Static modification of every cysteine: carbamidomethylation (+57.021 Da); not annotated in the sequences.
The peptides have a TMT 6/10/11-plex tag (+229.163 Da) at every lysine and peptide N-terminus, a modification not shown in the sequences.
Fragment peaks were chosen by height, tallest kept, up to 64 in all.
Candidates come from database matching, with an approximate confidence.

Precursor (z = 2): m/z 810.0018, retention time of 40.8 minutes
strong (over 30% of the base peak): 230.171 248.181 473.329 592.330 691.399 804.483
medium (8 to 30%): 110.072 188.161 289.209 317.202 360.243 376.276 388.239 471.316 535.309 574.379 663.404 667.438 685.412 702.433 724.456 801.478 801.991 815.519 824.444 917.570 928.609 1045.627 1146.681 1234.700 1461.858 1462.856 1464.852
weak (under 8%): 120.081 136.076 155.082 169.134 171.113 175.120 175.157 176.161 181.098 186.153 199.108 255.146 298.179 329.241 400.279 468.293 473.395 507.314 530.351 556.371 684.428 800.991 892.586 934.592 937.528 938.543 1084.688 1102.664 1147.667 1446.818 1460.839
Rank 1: SAFGVILQTPK
P(correct): 0.99
Modifications: only the fixed ones | Calculated mass: 1617.9860 Da | Error: +1.9 ppm | Explained intensity: 70% | Bonds covered: 10 of 10 | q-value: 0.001 | Species: Homo sapiens | Termini: one end was not made by the enzyme
Peak assignments: 120.081 imm. F; 171.113 TP-CO internal; 181.098 TP-H2O internal; 199.108 TP internal; 230.171 tag ion; 289.209 a1; 317.202 b1; 360.243 a2; 376.276 y1; 388.239 b2; 473.329 y2; 507.314 a3; 535.309 b3; 556.371 y3-H2O; 574.379 y3; 592.330 b4; 663.404 a5; 684.428 y4-H2O; 685.412 y4-NH3; 691.399 b5; 702.433 y4; 800.991 parent-H2O++; 804.483 b6; 815.519 y5; 917.570 b7; 928.609 y6; 1045.627 b8; 1084.688 y8; 1146.681 b9

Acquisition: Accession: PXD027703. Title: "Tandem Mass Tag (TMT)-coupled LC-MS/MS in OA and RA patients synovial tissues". The sample under study is from Homo sapiens. Enzyme: trypsin. These are HCD spectra acquired on Q Exactive.